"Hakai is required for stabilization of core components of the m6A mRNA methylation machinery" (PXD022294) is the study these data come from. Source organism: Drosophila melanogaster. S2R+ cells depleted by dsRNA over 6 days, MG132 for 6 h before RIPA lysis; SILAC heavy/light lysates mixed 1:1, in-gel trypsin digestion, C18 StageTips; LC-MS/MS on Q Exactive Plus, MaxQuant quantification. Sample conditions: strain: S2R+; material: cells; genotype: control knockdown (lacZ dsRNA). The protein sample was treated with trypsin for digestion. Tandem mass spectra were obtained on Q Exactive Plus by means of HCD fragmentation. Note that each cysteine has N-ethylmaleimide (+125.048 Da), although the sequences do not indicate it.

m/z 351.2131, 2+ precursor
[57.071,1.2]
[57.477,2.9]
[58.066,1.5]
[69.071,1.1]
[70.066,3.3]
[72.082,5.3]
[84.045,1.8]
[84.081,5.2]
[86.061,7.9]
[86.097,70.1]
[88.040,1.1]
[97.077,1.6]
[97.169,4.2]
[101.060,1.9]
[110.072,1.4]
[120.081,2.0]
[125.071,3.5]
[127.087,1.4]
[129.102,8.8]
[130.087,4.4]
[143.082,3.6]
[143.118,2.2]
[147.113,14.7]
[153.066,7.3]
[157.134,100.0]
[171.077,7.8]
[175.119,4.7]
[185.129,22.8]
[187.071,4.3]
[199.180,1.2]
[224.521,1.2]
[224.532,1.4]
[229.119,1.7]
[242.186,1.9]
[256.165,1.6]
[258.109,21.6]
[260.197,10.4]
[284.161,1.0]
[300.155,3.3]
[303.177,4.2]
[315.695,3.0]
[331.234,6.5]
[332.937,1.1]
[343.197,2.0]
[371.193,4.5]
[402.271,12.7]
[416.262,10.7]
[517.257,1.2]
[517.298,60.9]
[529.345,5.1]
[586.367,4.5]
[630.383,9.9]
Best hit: ALDAALK
Match confidence: near certain
Modified residues: none
Formula: C31H56N8O10
Calculated mass: 700.4119 Da
Error: -0.4 ppm
Matched intensity: 80%
Bonds covered: 6 of 6
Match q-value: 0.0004
Neutral mass: 700.412 Da
Labelled peaks: 157.134 -> a(2)+, 86.097 -> immonium L/I, 517.298 -> y(5)+, 185.129 -> b(2)+, 258.109 -> int DAA, 147.113 -> y(1)+, 402.271 -> y(4)+, 260.197 -> y(2)+, 630.383 -> y(6)+, 129.102 -> y(1)-H2O+, 331.234 -> y(3)+, 84.081 -> immonium K-NH3, 371.193 -> b(4)+, 130.087 -> y(1)-NH3+, 187.071 -> int DA, 143.082 -> int AA, 300.155 -> b(3)+, 315.695 -> y(6)++, 343.197 -> a(4)+, 242.186 -> y(2)-H2O+, 229.119 -> int LD, 256.165 -> int AAL, 88.040 -> immonium D